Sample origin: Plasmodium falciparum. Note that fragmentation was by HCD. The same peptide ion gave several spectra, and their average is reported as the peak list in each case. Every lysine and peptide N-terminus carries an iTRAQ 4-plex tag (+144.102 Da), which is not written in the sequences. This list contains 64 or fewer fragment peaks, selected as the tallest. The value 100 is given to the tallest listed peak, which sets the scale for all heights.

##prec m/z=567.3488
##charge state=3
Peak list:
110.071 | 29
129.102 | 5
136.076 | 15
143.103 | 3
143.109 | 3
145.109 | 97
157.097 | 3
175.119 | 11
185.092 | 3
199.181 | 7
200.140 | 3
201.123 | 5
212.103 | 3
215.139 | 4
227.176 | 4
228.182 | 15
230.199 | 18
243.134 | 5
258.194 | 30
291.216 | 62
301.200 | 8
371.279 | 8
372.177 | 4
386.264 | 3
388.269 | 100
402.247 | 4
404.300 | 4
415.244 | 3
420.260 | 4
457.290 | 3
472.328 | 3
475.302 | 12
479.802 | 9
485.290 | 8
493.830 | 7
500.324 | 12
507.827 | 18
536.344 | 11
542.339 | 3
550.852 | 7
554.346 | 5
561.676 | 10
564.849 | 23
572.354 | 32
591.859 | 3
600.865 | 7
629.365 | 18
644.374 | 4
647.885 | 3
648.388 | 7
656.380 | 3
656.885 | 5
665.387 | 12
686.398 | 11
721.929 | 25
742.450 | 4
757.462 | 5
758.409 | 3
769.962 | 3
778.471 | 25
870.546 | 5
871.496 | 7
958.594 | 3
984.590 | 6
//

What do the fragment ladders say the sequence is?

The precursor sits at m/z 567.3488 with charge 3+, so the neutral mass is 1699.025 Da.

Reading from the C-terminal end, the y series starts at water plus a proton (19.018):
y1 291.216: +272.198 = K(+144.10)
y2 388.269: +97.053 = P
y3 475.302: +87.033 = S
y4 572.354: +97.052 = P
y5 686.398: +114.044 = N
y6 958.594: +272.196 = K(+144.10)
From the end of the y ladder to the whole peptide (MH+): 741.44 = an unassigned stretch

b ladder (N-terminus first), start = proton (1.007):
b1 258.194: +257.187 = L/I with the terminal +144.10
b2 371.279: +113.085 = L/I
b3 500.324: +129.045 = E
b4 629.365: +129.041 = E
b5 742.450: +113.085 = L/I

Assigned peptide IIEELKNPSPK, theoretical mass 1699.025 Da. Telling L from I takes more than these masses.

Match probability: 0.99
Fragment matches: 388.269 y2+, 145.109 cleaved tag, 291.216 y1+, 572.354 y4+, 258.194 b1+, 721.929 y10++, 564.849 b7++, 230.199 a1+, 629.365 b4+, 507.827 b6++, 475.302 y3+, 665.387 y9++, 500.324 b3+, 686.398 y5+, 536.344 y7++, 561.676 precursor-NH3+++, 479.802 y6++, 371.279 b2+, 600.865 y8++, 554.346 y4-H2O+, 243.134 int(IE), 656.885 b9++, 742.450 b5+, 215.139 int(IE-CO), 372.177 int(IEE), 644.374 int(EELK), 591.859 y8-H2O++, 457.290 y3-H2O+, 958.594 y6+, 185.092 int(PS), 656.380 y9-H2O++, 212.103 int(NP), 157.097 int(PS-CO), 647.885 b9-H2O++, 472.328 a3+